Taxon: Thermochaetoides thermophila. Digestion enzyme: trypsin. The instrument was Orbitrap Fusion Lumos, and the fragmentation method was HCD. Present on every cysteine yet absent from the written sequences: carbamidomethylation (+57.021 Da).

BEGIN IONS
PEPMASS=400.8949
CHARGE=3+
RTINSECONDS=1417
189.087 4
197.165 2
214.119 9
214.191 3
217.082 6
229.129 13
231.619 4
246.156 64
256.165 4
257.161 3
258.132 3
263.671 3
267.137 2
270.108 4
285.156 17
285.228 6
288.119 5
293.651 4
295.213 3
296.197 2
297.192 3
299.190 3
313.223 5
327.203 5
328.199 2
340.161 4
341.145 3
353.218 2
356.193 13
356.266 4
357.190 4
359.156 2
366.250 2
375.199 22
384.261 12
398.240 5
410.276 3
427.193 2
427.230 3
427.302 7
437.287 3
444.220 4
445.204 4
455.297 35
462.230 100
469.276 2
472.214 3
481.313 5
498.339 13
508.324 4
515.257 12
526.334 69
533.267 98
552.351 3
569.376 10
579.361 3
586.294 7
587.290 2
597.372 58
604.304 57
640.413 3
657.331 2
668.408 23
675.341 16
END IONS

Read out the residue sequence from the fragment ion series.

For precursor m/z 400.8949 and charge 3+: neutral mass 1199.663 Da.

Stepping through the y ions from the C-terminus, beginning from water plus a proton (19.018):
y2 246.156: +227.138 = possibly A + R, or L/I + N, or Q + V (order not shown)
y3 375.199: +129.043 = E
y4 462.230: +87.031 = S
y5 533.267: +71.037 = A
y6 604.304: +71.037 = A
y7 675.341: +71.037 = A
Step from the final y ion to the whole peptide (MH+): 525.33 = a gap, left open

The b-ion series, read from the N-terminus, with a start of 1.007 (one proton):
b ion 313.223: +312.216 = tentatively R + R
b ion 384.261: +71.038 = A
b ion 455.297: +71.036 = A
b ion 526.334: +71.037 = A
b ion 597.372: +71.038 = A
b ion 668.408: +71.036 = A

These steps get as far as [312.216 Da]AAAAAASE[227.138 Da], leaving the gaps open.

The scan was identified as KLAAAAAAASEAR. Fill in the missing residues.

The gap of 312.216 is KLA, calculated 312.216.
The gap of 227.138 is AR, calculated 227.138.
The whole peptide comes to 1199.662 Da, against 1199.663 measured.

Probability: 99%
Annotation: 189.087 (internal-SE-CO) | 214.119 (internal-AAA) | 214.191 (a_2) | 217.082 (internal-SE) | 229.129 (y_2-NH3) | 231.619 (y_4++) | 246.156 (y_2) | 256.165 (internal-LAA) | 258.132 (y_5-H2O++) | 263.671 (b_6++) | 267.137 (y_5++) | 270.108 (internal-ASE-H2O) | 285.156 (internal-AAAA) | 285.228 (a_3) | 288.119 (internal-ASE) | 293.651 (y_6-H2O++) | 295.213 (b_3-H2O) | 296.197 (b_3-NH3) | 299.190 (b_7++) | 313.223 (b_3) | 327.203 (internal-LAAA) | 356.266 (a_4) | 357.190 (y_3-H2O) | 359.156 (internal-AASE) | 366.250 (b_4-H2O) | 375.199 (y_3) | 384.261 (b_4) | 427.302 (a_5) | 437.287 (b_5-H2O) | 444.220 (y_4-H2O) | 445.204 (y_4-NH3) | 455.297 (b_5) | 462.230 (y_4) | 498.339 (a_6) | 508.324 (b_6-H2O) | 515.257 (y_5-H2O) | 526.334 (b_6) | 533.267 (y_5) | 569.376 (a_7) | 579.361 (b_7-H2O) | 586.294 (y_6-H2O) | 597.372 (b_7) | 604.304 (y_6) | 640.413 (a_8) | 657.331 (y_7-H2O) | 668.408 (b_8) | 675.341 (y_7)